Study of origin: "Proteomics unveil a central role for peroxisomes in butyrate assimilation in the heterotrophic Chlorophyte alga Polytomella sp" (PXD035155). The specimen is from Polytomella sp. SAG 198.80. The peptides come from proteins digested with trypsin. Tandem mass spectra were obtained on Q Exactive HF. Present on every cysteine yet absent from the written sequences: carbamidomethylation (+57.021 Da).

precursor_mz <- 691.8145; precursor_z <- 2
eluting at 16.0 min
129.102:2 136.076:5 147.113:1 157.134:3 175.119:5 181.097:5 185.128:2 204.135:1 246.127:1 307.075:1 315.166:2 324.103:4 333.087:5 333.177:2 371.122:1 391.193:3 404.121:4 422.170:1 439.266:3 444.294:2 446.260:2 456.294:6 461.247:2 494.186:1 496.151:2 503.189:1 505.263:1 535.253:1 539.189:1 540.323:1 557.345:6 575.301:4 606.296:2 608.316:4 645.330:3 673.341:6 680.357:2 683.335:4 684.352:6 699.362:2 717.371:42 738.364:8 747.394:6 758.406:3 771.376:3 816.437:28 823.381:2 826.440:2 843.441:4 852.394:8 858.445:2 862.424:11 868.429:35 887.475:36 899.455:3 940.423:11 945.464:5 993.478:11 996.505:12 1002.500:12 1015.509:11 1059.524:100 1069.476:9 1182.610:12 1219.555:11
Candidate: YCGDAVCTPAIR, probability 99%
Mods: only the fixed ones; Monoisotopic mass: 1381.6119 Da; Share of listed intensity explained: 54%; Bond coverage: 9 of 11; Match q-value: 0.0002; Precursor neutral mass: 1381.614 Da; Stretches of unproven order: P9-I11
Explained peaks: y10 (1059.524) | y6 (717.371) | y8 (887.475) | y7 (816.437) | y9 (1002.500) | y11 (1219.555) | y4 (456.294) | y5 (557.345) | imm. Y (136.076) | y1 (175.119) | internal-CGD (333.087) | internal-CGDA (404.121) | b2 (324.103) | y4-NH3 (439.266) | y6-H2O (699.362) | b4 (496.151)
Looks chimeric with: ALEESNYELEGK [z=2] - y1 (147.113) | b2 (185.128) | y2 (204.135) | y3 (333.177) | y4 (446.260) | y5 (575.301) | y6 (738.364)